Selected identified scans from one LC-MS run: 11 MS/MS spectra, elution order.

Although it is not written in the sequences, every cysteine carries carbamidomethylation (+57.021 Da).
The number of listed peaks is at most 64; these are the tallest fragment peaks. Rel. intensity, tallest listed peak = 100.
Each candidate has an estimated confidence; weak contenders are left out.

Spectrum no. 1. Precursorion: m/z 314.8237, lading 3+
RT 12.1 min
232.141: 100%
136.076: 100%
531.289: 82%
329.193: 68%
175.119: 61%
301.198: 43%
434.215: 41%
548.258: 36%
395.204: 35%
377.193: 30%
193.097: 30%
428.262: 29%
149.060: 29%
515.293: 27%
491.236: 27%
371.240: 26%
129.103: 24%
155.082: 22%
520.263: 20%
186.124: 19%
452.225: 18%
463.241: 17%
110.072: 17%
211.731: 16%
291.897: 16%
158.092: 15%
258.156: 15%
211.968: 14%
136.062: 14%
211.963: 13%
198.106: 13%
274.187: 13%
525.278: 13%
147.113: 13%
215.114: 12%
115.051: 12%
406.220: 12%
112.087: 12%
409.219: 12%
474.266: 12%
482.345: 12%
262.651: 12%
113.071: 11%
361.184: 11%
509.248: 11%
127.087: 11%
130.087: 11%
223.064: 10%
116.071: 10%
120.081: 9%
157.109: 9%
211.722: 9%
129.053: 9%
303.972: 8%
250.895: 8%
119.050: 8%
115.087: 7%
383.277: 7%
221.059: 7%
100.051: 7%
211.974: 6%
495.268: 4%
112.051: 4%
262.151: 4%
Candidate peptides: {"RYGGGGYGR": "almost certain, 99%"}
Precursor error: +2.7 ppm | Neutral mass: 941.449 Da
Labelled peaks:
112.09 → imm R-NH3
136.08 → imm Y
157.11 → y1-H2O
158.09 → y1-NH3
175.12 → y1
198.11 → y3++
215.11 → y2-NH3
232.14 → y2
377.19 → b3
395.20 → y3
406.22 → a4
434.22 → b4
452.23 → y4
463.24 → a5
491.24 → b5
509.25 → y5
520.26 → a6
548.26 → b6

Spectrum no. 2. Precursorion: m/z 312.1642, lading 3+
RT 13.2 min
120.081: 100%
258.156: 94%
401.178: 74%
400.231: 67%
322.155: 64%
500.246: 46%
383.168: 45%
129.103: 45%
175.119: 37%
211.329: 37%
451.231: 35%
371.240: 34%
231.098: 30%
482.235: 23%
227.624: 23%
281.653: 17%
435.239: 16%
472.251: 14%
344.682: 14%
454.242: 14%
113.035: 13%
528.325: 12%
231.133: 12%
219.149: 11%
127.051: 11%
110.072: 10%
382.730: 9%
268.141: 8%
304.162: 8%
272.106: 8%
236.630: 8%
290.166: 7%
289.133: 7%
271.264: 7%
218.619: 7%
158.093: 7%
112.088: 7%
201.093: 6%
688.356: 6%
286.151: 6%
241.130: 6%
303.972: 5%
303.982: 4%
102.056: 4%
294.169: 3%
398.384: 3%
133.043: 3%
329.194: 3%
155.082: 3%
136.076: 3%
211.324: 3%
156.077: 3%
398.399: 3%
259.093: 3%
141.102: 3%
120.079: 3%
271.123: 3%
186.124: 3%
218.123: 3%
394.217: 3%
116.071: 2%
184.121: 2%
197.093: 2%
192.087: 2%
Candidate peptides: {"ERDVIM[+15.9949]R": "almost certain, 98%"}
Precursor error: +0.6 ppm | Neutral mass: 933.471 Da
Labelled peaks:
102.06 → a1
112.09 → imm R-NH3
158.09 → y1-NH3
175.12 → y1
186.12 → y3-CH4SO++
192.09 → b3-H2O++
201.09 → b3++
218.12 → y3++
258.16 → a2
268.14 → b2-H2O
286.15 → b2
322.16 → y2
371.24 → y3-CH4SO
383.17 → b3-H2O
394.22 → y6-H2O++
401.18 → b3
435.24 → y3
472.25 → a4
482.24 → b4-H2O
500.25 → b4

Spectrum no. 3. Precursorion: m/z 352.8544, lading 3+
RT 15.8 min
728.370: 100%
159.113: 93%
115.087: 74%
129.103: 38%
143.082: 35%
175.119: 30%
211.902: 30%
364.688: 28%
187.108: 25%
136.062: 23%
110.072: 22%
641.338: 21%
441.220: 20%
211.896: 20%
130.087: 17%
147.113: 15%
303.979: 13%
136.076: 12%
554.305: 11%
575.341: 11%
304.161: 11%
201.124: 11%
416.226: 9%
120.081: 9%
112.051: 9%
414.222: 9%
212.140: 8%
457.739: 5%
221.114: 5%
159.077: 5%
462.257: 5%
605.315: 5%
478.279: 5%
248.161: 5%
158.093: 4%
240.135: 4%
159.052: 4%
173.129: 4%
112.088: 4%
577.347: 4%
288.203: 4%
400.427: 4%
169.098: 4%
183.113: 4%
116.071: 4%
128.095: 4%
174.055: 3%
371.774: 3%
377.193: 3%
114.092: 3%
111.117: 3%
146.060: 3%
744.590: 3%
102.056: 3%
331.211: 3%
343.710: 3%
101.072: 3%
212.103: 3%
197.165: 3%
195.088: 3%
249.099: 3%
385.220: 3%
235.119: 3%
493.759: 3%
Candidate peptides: {"AASVSSLHER": "almost certain, 99%"}
Precursor error: +5.1 ppm | Neutral mass: 1055.541 Da
Labelled peaks:
102.06 → imm E
110.07 → imm H
112.09 → imm R-NH3
115.09 → a2
143.08 → b2
158.09 → y1-NH3
159.08 → internal AS
159.11 → internal SV-CO
169.10 → internal SV-H2O
173.13 → internal SL-CO
175.12 → y1
183.11 → internal SL-H2O
187.11 → internal SV
201.12 → internal SL
212.10 → b3-H2O
221.11 → y3++
304.16 → y2
364.69 → y6++
414.22 → y7++
441.22 → y3
457.74 → y8++
554.31 → y4
641.34 → y5
728.37 → y6

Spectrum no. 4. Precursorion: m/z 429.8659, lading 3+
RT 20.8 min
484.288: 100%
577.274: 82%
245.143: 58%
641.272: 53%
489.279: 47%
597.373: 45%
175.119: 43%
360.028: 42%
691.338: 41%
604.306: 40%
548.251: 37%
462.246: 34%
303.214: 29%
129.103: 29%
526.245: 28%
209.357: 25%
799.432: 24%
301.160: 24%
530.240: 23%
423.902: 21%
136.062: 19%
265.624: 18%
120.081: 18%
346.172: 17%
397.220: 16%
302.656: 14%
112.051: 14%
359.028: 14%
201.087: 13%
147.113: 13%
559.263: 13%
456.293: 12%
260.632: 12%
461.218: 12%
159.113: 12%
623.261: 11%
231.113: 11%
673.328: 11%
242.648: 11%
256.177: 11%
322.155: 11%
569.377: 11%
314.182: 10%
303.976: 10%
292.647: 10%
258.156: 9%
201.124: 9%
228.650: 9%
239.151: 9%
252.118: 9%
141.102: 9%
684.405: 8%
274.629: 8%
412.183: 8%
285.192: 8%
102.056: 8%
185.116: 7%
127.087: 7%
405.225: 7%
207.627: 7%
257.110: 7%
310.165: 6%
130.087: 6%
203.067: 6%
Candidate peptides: {"KGQM[+15.9949]SVDGFM[+15.9949]R": "almost certain, 99%"}
Precursor error: +0.9 ppm | Neutral mass: 1286.576 Da
Labelled peaks:
120.08 → imm F
175.12 → y1
231.11 → b4++
258.16 → y2-CH4SO
265.62 → b5-H2O++
274.63 → b5++
314.18 → b3
322.16 → y2
397.22 → b4-CH4SO
405.23 → y3-CH4SO
461.22 → b4
462.25 → y4-CH4SO
526.25 → y4
530.24 → b5-H2O
548.25 → b5
577.27 → y5-CH4SO
623.26 → y5-H2O
641.27 → y5

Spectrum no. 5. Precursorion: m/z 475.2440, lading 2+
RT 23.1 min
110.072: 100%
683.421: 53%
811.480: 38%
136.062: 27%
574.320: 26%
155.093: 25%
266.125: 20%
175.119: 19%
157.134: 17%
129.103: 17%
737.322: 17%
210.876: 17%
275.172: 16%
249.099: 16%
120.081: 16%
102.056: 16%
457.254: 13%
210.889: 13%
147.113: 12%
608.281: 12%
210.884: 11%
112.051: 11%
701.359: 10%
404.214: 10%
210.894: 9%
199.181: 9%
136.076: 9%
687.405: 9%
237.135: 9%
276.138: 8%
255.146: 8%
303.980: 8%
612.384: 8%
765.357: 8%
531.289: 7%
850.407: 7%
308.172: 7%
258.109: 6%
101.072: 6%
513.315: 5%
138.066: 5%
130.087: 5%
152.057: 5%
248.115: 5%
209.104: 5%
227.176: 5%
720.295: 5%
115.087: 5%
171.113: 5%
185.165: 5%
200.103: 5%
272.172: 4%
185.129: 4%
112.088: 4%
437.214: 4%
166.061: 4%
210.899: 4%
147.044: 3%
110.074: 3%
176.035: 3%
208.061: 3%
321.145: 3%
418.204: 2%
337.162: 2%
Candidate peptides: {"ALSM[+15.9949]LQDR": "highly likely, 90%"}
Precursor error: +3.8 ppm | Neutral mass: 948.473 Da
Labelled peaks:
101.07 → imm Q
112.09 → imm R-NH3
157.13 → a2
175.12 → y1
185.13 → b2
418.20 → y3
531.29 → y4
701.36 → y6-CH4SO
765.36 → y6

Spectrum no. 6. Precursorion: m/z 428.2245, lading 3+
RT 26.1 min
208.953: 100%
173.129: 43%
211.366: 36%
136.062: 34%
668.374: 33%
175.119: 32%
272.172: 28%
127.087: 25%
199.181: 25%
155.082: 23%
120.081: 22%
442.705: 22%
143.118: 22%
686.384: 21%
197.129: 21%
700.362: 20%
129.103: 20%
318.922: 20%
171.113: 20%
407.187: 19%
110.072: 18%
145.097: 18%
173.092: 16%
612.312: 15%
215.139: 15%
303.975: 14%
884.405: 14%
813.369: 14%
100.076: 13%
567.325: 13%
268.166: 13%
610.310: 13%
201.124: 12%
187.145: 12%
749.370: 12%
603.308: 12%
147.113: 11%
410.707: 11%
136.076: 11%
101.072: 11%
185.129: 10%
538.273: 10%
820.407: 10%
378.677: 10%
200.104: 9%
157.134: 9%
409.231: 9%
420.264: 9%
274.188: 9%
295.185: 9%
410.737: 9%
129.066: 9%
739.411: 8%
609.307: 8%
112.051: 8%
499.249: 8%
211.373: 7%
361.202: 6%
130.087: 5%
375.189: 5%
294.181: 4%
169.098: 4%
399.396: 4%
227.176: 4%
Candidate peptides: {"ATLIAGAM[+15.9949]EHPR": "almost certain, 99%"}
Precursor error: +1.3 ppm | Neutral mass: 1281.652 Da
Labelled peaks:
110.07 → imm H
145.10 → a2
155.08 → b2-H2O
173.09 → b2
175.12 → y1
200.10 → internal AGA
268.17 → b3-H2O
272.17 → y2
375.19 → y7-CH4SO++
378.68 → y6++
407.19 → y7++
409.23 → y3
410.71 → y8-CH4SO++
442.71 → y8++
499.25 → y9++
538.27 → y4
749.37 → y7-CH4SO
813.37 → y7
820.41 → y8-CH4SO
884.41 → y8

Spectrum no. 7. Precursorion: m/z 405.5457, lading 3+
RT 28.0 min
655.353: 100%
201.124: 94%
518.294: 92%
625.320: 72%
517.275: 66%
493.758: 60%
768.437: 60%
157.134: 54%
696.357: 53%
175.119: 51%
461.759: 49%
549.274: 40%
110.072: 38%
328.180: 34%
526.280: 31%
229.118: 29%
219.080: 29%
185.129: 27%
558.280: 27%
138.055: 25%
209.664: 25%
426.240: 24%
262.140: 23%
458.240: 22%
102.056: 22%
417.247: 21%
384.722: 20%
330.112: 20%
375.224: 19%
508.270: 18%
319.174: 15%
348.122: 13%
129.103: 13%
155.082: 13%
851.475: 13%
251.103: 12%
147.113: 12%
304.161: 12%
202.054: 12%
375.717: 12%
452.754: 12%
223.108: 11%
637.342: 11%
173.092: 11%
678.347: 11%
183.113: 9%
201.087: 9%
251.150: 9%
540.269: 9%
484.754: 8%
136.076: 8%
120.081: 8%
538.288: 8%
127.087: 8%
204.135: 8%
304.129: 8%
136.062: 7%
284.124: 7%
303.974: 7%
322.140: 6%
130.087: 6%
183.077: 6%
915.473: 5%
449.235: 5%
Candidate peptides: {"VEAM[+15.9949]LHTLER": "almost certain, 99%"}
Precursor error: +2.3 ppm | Neutral mass: 1213.615 Da
Labelled peaks:
102.06 → imm E
110.07 → imm H
173.09 → internal EA-CO
175.12 → y1
183.08 → internal EA-H2O
201.09 → internal EA
201.12 → a2
219.08 → internal AM[+15.9949]
229.12 → b2
251.15 → internal LH
304.16 → y2
319.17 → y5-H2O++
328.18 → y5++
330.11 → internal EAM[+15.9949]-H2O
348.12 → internal EAM[+15.9949]
375.72 → y6-H2O++
384.72 → y6++
417.25 → y3
426.24 → y7-CH4SO++
449.24 → y7-H2O++
458.24 → y7++
461.76 → y8-CH4SO++
484.75 → y8-H2O++
493.76 → y8++
518.29 → y4
526.28 → y9-CH4SO++
549.27 → y9-H2O++
558.28 → y9++
637.34 → y5-H2O
655.35 → y5
768.44 → y6
851.48 → y7-CH4SO
915.47 → y7
Probable second peptide in the scan: LASYLDK (2+), giving y1 147.11, b2 185.13, y2 262.14, y3 375.22, y4 538.29, y5 625.32, y6 696.36

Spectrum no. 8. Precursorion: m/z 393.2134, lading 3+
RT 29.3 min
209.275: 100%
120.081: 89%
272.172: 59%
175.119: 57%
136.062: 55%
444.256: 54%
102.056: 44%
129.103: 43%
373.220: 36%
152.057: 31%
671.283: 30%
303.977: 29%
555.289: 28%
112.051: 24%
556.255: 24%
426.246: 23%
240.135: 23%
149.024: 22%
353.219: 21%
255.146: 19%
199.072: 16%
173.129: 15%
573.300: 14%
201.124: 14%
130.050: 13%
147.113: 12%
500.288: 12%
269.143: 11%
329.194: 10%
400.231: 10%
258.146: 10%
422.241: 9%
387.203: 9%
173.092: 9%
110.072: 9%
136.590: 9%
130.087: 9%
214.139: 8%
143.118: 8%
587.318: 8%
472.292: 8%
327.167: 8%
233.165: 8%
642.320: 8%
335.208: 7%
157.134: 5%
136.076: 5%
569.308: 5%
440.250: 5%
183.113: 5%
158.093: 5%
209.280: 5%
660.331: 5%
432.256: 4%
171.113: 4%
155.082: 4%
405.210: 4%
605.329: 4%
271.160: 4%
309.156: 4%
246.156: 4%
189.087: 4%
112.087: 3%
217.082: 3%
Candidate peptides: {"EKIFSEATPR": "almost certain, 99%"}
Precursor error: +3.8 ppm | Neutral mass: 1176.618 Da
Labelled peaks:
102.06 → a1
112.09 → imm R-NH3
120.08 → imm F
136.59 → y2++
155.08 → internal AT-H2O
158.09 → y1-NH3
173.09 → internal AT
175.12 → y1
189.09 → internal SE-CO
199.07 → internal SE-H2O
217.08 → internal SE
240.14 → b2-H2O
255.15 → y2-NH3
258.15 → b2
272.17 → y2
353.22 → b3-H2O
373.22 → y3
426.25 → y4-H2O
444.26 → y4
500.29 → b4-H2O
555.29 → y5-H2O
573.30 → y5
587.32 → b5-H2O
605.33 → b5
642.32 → y6-H2O
660.33 → y6

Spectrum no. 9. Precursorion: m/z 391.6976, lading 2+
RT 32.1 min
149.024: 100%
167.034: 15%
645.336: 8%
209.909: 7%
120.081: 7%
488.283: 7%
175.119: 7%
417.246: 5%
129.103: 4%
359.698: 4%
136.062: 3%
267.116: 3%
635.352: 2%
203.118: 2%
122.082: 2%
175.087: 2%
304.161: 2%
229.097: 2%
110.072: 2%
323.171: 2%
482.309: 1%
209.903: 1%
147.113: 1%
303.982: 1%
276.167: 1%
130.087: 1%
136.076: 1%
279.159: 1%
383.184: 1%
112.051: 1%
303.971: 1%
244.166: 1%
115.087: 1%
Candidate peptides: {"M[+15.9949]FAAAQK": "highly likely, 90%"}
Precursor error: +1.8 ppm | Neutral mass: 781.381 Da
Labelled peaks:
120.08 → imm F
129.10 → y1-H2O
130.09 → y1-NH3
147.11 → y1
267.12 → a2
359.70 → precursor-CH4SO++
383.18 → precursor-NH3++
417.25 → y4
488.28 → y5
635.35 → y6

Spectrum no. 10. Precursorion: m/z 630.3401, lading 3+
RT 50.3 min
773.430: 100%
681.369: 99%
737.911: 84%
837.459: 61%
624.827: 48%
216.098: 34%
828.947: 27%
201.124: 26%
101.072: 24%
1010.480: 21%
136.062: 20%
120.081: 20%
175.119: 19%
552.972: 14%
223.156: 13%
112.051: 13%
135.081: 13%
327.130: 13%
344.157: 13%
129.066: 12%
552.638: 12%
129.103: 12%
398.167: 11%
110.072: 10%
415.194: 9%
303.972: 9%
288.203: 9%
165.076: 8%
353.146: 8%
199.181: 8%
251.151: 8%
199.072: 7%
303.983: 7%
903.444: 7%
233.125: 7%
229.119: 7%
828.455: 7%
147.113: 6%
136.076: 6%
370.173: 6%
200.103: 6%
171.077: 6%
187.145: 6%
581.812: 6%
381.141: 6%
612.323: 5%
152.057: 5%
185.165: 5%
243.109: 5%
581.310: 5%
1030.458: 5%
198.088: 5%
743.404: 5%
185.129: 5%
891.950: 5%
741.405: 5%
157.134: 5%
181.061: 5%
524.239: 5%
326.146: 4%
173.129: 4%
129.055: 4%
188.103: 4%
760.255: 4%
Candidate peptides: {"TNQAILSQLYQSPNRR": "highly likely, 90%"}
Precursor error: +3.7 ppm | Neutral mass: 1887.998 Da
Labelled peaks:
101.07 → imm Q
136.08 → imm Y
157.13 → internal AI-CO
173.13 → internal LS-CO
175.12 → y1
185.13 → internal AI
188.10 → a2
198.09 → b2-H2O
199.07 → b2-NH3
200.10 → internal QA
201.12 → internal LS
216.10 → b2
243.11 → internal NQ
326.15 → b3-H2O
327.13 → b3-NH3
344.16 → b3
398.17 → b4-NH3
415.19 → b4
581.31 → y9++
581.81 → y9++ 13C
612.32 → y5-NH3
624.83 → y10++
681.37 → y11++
737.91 → y12++
773.43 → y13++
828.46 → y14-H2O++
828.95 → y14-NH3++
837.46 → y14++
903.44 → y7-NH3

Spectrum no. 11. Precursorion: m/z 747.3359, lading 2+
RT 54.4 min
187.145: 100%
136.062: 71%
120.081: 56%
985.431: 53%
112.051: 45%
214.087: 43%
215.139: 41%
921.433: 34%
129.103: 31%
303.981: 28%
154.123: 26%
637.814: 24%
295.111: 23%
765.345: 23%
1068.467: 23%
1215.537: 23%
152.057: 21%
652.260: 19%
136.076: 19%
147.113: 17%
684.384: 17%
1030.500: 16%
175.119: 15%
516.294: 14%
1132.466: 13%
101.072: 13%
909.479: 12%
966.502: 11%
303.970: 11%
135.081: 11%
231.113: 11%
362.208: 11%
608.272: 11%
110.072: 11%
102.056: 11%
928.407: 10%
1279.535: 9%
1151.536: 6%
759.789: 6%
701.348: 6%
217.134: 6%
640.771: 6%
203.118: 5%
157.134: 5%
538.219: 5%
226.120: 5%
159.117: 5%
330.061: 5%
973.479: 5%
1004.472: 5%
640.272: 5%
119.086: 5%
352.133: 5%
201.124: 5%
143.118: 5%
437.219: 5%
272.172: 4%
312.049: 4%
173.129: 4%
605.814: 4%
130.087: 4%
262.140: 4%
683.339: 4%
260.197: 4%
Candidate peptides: {"TIFM[+15.9949]GYLNM[+15.9949]EDK": "almost certain, 99%"}
Precursor error: -0.4 ppm | Neutral mass: 1492.657 Da
Labelled peaks:
102.06 → imm E
120.08 → imm F
129.10 → y1-H2O
130.09 → y1-NH3
136.08 → imm Y
147.11 → y1
187.15 → a2
215.14 → b2
262.14 → y2
352.13 → internal FM[+15.9949]G
362.21 → b3
538.22 → y4
608.27 → y10-CH4SO++
640.27 → y10++
640.77 → y10++ 13C
652.26 → y5
701.35 → y6-CH4SO
765.35 → y6
921.43 → y8-CH4SO
928.41 → y7
985.43 → y8
1068.47 → y9-CH4SO
1132.47 → y9
1215.54 → y10-CH4SO
1279.54 → y10

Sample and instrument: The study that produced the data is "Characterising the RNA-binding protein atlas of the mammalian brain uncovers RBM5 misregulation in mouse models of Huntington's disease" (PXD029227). This one is from Mus musculus. Brain hemispheres were dissociated to single cells, UV254-cross-linked or not, lysed in GndHCl and LysC-digested. Lysates were pre-cleared with empty beads (some samples), pulled down with oligo(dT), RNase-treated and trypsin-digested. Peptides were desalted on SCX/C18 StageTips and run by nanoLC-MS/MS on a Q Exactive HF with HCD DDA top12. Recorded for this sample: material: brain hemisphere dissociated cells; genotype: wild type (R6/2 littermate); treatment: UV cross-linked (254 nm); extract: oligo(dT) pull-down of RNA-bound peptides; method: Q Exactive HF, C18 nanoLC, DDA. Protease: trypsin. Fragmentation method: HCD.